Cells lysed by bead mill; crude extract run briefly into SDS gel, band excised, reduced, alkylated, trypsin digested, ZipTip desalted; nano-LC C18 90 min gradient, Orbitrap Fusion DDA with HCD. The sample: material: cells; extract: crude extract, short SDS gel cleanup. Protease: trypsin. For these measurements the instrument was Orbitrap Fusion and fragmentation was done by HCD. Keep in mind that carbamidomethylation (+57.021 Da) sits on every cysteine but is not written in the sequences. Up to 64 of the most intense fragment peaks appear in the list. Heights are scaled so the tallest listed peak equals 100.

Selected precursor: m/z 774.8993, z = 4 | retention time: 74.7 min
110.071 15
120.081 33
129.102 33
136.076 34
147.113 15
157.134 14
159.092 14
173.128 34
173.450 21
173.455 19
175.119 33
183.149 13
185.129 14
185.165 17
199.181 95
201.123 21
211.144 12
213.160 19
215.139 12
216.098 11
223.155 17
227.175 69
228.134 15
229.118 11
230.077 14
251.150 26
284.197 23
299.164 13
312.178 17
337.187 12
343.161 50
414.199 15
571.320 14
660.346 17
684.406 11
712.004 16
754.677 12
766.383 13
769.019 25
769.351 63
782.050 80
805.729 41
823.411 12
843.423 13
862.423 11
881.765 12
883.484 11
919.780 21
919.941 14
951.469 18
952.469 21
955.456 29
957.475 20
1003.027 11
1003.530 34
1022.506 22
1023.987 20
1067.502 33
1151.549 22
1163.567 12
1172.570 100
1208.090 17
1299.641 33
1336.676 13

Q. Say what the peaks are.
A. {"y1": 175.119, "y2": 312.178, "y4²⁺": 299.164, "y14²⁺": 862.423, "y15²⁺": 919.941, "y16²⁺": 955.456, "y17²⁺": 1023.987, "y18²⁺": 1067.502, "y18³⁺": 712.004, "y20²⁺": 1172.570, "y20³⁺": 782.050, "y21²⁺": 1208.090, "y21³⁺": 805.729, "y22³⁺": 843.423, "y23³⁺": 881.765, "y24³⁺": 919.780, "y25³⁺": 957.475, "b2": 227.175, "y20-H2O²⁺": 1163.567, "a2": 199.181, "int(LA-CO)": 157.134, "int(IS-CO)": 173.128, "int(PI-CO)": 183.149, "int(LA)": 185.129, "int(IS)": 201.123, "int(PI)": 211.144, "int(TL)": 215.139, "int(LN)": 228.134, "int(DL)": 229.118, "int(ND)": 230.077, "int(LND)": 343.161, "int(NDLA)": 414.199, "immonium H": 110.071, "immonium F": 120.081, "immonium Y": 136.076}

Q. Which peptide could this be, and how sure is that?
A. LLLNDLAPISHADTLFIESTYGDREHR
Confidence: secure, 99%
Close rivals: -

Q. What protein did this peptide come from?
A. rRNA ribonuclease (SMUL_2082, A0AA86AP70, Sulfurospirillum multivorans), residues 196 to 222.

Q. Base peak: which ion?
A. The ion y20²⁺ accounts for m/z 1172.570: the last 20 residues (PISHADTLFIESTYGDREHR), charge 2+.

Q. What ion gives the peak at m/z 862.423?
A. m/z 862.423 is identified as y14²⁺, representing the last 14 residues (TLFIESTYGDREHR), charge 2+.

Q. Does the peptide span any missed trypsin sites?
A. Number missed: 1, directly after R24.